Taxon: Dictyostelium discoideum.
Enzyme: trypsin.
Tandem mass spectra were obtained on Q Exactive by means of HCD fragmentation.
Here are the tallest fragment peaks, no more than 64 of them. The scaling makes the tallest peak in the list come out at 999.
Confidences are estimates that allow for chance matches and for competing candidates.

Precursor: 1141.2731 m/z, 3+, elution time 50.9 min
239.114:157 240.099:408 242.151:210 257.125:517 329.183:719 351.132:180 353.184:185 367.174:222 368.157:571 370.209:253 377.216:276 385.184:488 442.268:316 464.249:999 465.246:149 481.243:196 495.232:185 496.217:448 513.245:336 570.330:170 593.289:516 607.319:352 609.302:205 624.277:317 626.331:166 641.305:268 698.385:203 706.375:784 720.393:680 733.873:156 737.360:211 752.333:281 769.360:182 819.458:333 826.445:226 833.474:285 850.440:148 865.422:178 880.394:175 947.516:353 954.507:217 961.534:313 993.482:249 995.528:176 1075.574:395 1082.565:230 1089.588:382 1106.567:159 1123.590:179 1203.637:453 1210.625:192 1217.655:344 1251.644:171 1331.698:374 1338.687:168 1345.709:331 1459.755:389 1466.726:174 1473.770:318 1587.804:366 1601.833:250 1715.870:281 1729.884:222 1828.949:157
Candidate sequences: no peptide assigned
Precursor neutral mass: 3420.797 Da